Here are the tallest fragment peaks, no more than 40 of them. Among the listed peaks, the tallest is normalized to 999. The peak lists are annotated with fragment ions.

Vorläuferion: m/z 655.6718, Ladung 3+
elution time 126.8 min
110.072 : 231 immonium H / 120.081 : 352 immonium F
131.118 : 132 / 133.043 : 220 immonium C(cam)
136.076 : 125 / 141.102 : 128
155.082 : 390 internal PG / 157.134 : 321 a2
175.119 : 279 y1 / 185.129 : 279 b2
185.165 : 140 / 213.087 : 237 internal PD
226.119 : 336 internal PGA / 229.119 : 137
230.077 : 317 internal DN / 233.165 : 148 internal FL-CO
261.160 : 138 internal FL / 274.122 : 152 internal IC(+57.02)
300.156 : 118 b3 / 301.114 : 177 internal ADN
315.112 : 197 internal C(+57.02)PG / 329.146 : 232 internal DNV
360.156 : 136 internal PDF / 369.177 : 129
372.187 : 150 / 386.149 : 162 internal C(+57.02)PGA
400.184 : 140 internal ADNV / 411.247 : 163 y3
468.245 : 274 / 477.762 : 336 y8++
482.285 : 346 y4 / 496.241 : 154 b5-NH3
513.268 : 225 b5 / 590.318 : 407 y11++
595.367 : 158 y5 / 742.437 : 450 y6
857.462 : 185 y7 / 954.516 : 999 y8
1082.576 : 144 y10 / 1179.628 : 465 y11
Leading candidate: LADNVIC(+57.02)PGAPDFLAHVR
Match confidence: very high, 99%
PTMs: carbamidomethylation on C7
Chemical formula: C87H137N25O25S
Mass error: -0.1 ppm
Backbone bonds with an ion: 12 of 17
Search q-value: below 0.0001
Source protein: Catechol O-methyltransferase (COMT, P21964)
Specificity: one end was not made by the enzyme

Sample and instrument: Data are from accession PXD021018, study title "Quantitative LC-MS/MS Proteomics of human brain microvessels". The sample material stems from Homo sapiens. Conditions of this sample: material: brain microvessels; extract: tryptic peptides (FASP). The digest was prepared with trypsin. Fragmentation by HCD; spectra measured on Q Exactive HF.